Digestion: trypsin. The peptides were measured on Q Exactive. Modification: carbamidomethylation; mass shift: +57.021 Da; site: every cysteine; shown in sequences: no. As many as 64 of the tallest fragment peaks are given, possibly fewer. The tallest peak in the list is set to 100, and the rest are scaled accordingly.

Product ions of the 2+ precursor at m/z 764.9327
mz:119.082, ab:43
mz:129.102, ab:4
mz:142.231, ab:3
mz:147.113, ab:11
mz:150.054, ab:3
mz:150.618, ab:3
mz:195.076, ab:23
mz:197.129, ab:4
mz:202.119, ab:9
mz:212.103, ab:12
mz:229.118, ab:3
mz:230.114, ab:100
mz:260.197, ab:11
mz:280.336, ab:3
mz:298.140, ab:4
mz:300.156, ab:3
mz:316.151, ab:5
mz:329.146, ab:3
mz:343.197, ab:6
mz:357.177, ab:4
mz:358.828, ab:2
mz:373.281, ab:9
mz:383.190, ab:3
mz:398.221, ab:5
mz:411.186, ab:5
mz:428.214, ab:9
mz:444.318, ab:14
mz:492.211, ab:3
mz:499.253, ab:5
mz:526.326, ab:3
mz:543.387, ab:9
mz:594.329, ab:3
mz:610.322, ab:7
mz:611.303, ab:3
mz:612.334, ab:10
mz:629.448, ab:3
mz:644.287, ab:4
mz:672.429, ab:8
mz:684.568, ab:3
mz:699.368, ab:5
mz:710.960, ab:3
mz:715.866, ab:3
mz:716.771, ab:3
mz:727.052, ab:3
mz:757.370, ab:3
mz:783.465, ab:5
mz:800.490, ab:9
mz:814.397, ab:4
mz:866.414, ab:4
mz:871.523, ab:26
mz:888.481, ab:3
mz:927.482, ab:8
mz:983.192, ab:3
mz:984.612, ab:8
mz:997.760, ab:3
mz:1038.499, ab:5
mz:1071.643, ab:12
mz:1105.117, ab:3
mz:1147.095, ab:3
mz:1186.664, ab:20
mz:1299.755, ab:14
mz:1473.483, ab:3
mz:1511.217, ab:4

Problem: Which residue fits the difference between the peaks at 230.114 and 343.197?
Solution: Gap of 113.083 observed, consistent with residue mass 113.084 for leucine or isoleucine (L/I).

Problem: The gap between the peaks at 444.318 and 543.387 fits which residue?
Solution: The distance between the peaks is 99.069, which fits the residue mass of valine (V), 99.068.

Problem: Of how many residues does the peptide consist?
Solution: Residues: 14.

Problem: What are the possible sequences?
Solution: TQLDSLAQEVALLK
Confidence in the match: 99%

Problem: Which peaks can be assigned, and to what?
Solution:
129.10,y1-18
147.11,y1
202.12,a2
212.10,b2-18
229.12,int(LD)
230.11,b2
260.20,y2
298.14,int(LDS-18)
300.16,int(EVA)
316.15,int(LDS)
329.15,int(AQE)
343.20,b3
357.18,int(QLD)
373.28,y3
428.21,int(AQEV)
444.32,y4
543.39,y5
672.43,y6
783.47,y7-17
800.49,y7
871.52,y8
984.61,y9
1071.64,y10
1186.66,y11
1299.76,y12

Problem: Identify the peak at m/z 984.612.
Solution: The peak at m/z 984.612 is assigned to y9, which represents the last 9 residues (LAQEVALLK), charge 1+.

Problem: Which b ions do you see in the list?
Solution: b2 and b3.

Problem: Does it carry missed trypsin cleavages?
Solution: No missed sites.

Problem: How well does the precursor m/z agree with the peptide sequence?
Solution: Since the calculated m/z is 764.9327, the error works out to 0.0 ppm.